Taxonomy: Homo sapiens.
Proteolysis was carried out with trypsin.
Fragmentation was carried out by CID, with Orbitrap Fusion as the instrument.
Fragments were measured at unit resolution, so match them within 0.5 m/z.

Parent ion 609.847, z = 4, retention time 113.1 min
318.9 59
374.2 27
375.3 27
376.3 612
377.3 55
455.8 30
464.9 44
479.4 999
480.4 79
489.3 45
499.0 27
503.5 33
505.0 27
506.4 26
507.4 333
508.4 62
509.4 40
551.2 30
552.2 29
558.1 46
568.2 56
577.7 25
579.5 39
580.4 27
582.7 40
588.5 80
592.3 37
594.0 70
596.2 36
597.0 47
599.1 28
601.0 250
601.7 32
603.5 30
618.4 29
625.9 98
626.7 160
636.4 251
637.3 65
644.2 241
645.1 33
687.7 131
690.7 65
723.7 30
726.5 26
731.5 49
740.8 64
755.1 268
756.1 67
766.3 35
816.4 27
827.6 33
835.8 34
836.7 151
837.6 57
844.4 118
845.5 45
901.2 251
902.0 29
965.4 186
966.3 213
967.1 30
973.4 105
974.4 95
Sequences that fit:
- [TMT6plex]-GTVIK[TMT6plex]PPVEEYEEMK[TMT6plex] (firm)
Molecular formula: C102[13C]12H185N20[15N]3O32S
Calculated monoisotopic mass: 2435.3590 Da
Explained intensity: 52%
Backbone bonds with an ion: 7 of 14
Protein's organism: Homo sapiens
Measured neutral mass: 2435.359 Da
Order not fixed by the main ion series: G1-K5, P6-V8
Peak labels: 376.3 [y1]; 377.3 [y1 isotope]; 479.4 [b5++]; 507.4 [y2]; 508.4 [y2 isotope]; 618.4 [y3-H2O]; 625.9 [b8++]; 636.4 [y3]; 637.3 [y3 isotope]; 755.1 [b10++]; 836.7 [b11++]; 901.2 [b12++]; 965.4 [b13++]